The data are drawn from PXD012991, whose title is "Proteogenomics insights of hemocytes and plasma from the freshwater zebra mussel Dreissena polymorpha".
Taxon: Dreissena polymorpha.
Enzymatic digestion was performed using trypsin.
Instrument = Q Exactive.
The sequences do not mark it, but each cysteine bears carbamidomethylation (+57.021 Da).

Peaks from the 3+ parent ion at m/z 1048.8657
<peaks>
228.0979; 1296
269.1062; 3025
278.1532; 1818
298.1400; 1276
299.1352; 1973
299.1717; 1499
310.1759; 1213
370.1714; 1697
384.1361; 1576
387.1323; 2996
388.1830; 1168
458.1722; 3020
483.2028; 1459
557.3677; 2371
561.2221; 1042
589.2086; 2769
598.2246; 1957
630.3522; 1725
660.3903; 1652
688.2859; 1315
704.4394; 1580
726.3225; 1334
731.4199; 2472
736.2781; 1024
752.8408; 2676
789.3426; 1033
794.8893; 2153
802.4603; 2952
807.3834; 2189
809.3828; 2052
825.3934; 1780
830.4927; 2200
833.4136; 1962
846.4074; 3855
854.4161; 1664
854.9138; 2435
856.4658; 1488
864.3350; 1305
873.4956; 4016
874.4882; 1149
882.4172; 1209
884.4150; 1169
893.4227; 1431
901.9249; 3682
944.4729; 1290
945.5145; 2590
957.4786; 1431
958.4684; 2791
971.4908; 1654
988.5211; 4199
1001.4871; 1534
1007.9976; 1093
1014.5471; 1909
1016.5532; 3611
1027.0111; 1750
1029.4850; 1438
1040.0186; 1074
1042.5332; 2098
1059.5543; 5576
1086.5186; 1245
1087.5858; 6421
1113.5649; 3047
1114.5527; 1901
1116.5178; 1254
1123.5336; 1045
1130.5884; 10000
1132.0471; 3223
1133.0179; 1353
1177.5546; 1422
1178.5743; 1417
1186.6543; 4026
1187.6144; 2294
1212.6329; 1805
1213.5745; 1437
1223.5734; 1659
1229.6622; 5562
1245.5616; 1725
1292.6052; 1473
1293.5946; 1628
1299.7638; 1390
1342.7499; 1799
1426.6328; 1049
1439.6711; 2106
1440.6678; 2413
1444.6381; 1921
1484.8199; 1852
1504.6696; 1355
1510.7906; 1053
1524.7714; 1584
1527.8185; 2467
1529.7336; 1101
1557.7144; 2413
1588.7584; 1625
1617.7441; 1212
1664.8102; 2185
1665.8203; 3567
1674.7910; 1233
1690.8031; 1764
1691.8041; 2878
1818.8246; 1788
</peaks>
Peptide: HMDVDKVGFTGSTEIGQLVAADAAASNLK[+43.0058]R
Reliability: 90%
Monoisotopic mass: 3143.5670 Da | Error: +2.6 ppm | Bonds covered: 20 of 29 | Organism: Dreissena polymorpha
What each peak is:
1130.5884: y11
1059.5543: y10
1229.6622: y12
988.5211: y9
873.4956: y8
901.9249: b17 2+
1113.5649: y11-NH3
269.1062: b2
802.4603: y7
958.4684: b18 2+
752.8408: b14 2+
731.4199: y6
1527.8185: y15
807.3834: b7-H2O
1042.5332: y10-NH3
809.3828: b15 2+
598.2246: b5
1212.6329: y12-NH3
1342.7499: y13
825.3934: b7
854.4161: a8
971.4908: y9-NH3
660.3903: y5
384.1361: b3
1001.4871: a9
299.1717: internal-IGQ
856.4658: y8-NH3
483.2028: b4
1029.4850: b9
893.4227: b17-NH3 2+
1504.6696: b14
726.3225: b6
1674.7910: b16
1617.7441: b15
882.4172: b8
1007.9976: b19 2+
1510.7906: y15-NH3